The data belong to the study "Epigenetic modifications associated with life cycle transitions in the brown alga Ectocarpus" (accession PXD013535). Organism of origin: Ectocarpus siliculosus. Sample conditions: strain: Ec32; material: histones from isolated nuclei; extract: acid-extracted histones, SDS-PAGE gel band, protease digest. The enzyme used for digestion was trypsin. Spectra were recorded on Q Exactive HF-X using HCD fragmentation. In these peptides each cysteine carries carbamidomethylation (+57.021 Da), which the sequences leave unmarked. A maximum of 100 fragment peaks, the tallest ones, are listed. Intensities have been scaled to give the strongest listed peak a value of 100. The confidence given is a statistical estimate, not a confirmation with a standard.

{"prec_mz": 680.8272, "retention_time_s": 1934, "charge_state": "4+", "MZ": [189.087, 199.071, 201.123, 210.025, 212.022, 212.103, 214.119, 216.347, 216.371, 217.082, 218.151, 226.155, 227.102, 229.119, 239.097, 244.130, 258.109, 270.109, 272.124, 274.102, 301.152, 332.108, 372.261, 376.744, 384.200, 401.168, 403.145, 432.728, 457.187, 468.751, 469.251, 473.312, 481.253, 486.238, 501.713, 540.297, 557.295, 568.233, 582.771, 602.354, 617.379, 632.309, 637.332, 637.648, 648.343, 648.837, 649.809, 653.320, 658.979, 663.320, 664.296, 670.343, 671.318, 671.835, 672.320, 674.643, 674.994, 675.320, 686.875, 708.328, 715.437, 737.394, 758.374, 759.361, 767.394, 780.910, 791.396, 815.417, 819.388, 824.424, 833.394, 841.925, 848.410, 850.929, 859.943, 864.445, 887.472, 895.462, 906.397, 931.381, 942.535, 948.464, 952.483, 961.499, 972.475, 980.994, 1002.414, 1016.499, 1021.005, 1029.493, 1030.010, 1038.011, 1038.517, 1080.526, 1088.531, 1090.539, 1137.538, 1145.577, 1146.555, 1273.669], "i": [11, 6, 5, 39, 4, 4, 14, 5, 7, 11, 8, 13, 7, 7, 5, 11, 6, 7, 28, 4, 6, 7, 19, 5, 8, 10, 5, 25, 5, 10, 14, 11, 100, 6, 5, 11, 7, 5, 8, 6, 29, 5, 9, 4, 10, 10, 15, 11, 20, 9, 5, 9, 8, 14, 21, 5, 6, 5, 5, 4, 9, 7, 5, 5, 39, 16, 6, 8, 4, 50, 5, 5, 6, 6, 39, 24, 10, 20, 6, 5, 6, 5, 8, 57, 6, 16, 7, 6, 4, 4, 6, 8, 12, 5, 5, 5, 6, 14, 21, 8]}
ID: AAASEDTNGNAASSTVKEEGDLETPKK
Posterior probability: 99%
Alternatives: none close
PTMs: none
Formula: C110H182N32O48
Theoretical neutral mass: 2719.2784 Da
Backbone bonds with an ion: 19 of 26
Protein match: Nop domain-containing protein (Esi_0333_0005, D7FXU6)
Residues: 465-491
Species: Ectocarpus siliculosus
Observed mass: 2719.280 Da
Residues whose order the peaks leave open: E5-D6, G20-D21, P25-K27
Fragment annotation:
mz,ion
214.119,b3
301.152,b4
332.108,internal-SED
372.261,y3
403.145,internal-ASED
473.312,y4
602.354,y5
637.332,y11^2
686.875,y12^2
715.437,y6
737.394,y13^2
780.910,y14^2
815.417,y15-18^2
824.424,y15^2
850.929,y16-18^2
859.943,y16^2
887.472,y8
895.462,y17^2
931.381,b10
952.483,y18^2
972.475,y19-17^2
980.994,y19^2
1002.414,b11
1029.493,y20-17^2
1038.011,y20^2
1038.517,y20^2 isotope
1088.531,y21^2
1137.538,y22-17^2
1145.577,y10
1273.669,y11